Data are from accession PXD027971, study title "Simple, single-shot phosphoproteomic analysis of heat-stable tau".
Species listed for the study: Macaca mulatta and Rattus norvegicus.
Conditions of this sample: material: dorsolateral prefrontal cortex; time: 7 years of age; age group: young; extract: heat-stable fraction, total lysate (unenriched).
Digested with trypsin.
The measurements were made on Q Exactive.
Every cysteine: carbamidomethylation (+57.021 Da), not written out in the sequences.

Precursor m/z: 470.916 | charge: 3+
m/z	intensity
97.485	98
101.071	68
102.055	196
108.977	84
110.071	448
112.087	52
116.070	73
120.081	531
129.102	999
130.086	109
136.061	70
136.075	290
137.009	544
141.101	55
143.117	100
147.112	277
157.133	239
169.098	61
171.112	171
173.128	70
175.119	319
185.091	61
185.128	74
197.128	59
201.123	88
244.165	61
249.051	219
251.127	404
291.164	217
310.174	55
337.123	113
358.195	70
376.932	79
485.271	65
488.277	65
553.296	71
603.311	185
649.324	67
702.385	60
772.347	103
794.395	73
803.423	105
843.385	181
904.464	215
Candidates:
1. LAQGHTTVDELAR - confident, 99%
Theoretical neutral mass: 1409.7263 Da; Share of listed intensity explained: 28%; Bond coverage: 8 of 12; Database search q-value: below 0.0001; Order not fixed by the main ion series: Q3-H5, E10-A12
What each peak is: 110.071 (H immonium) | 175.119 (y1) | 157.133 (a2) | 904.464 (y8) | 102.055 (E immonium) | 603.311 (y5) | 803.423 (y7) | 185.128 (b2) | 101.071 (Q immonium) | 649.324 (y12(2+)) | 488.277 (y4) | 702.385 (y6) | 112.087 (R-NH3 immonium)